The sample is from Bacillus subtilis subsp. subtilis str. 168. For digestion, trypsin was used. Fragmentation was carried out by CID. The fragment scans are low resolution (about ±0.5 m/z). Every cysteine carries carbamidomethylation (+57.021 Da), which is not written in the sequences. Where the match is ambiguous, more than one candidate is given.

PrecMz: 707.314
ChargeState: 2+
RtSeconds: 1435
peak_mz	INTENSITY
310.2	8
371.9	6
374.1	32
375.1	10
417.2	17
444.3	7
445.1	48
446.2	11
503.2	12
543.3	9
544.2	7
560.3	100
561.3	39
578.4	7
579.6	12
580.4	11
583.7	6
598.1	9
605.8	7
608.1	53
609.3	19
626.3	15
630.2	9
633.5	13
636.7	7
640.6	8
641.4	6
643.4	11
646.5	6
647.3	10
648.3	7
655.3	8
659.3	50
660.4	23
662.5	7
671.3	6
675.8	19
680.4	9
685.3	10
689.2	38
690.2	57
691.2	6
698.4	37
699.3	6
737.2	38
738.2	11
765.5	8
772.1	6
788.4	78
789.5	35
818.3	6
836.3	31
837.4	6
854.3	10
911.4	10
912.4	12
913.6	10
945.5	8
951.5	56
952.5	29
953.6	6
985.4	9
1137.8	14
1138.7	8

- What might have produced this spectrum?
  EM(ox)DAYEVGQEVK (confidence 99%)

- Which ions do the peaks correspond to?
  b(3)-H2O at 374.1, b(3)-H2O isotope at 375.1, b(4)-H2O at 445.1, b(4)-H2O isotope at 446.2, y(4) at 503.2, y(5)-NH3 at 543.3, y(5) at 560.3, y(5) isotope at 561.3, a(5) at 598.1, b(5)-H2O at 608.1, b(5)-H2O isotope at 609.3, b(5) at 626.3, y(6)-H2O at 641.4, y(6) at 659.3, y(6) isotope at 660.4, parent-H2O²⁺ at 698.4, b(6)-H2O at 737.2, b(6)-H2O isotope at 738.2, y(7) at 788.4, y(7) isotope at 789.5, b(7)-H2O at 836.3, b(7)-H2O isotope at 837.4, b(7) at 854.3, b(8) at 911.4, y(8) at 951.5, y(8) isotope at 952.5

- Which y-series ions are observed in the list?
  y4, y5, y6, y7 and y8.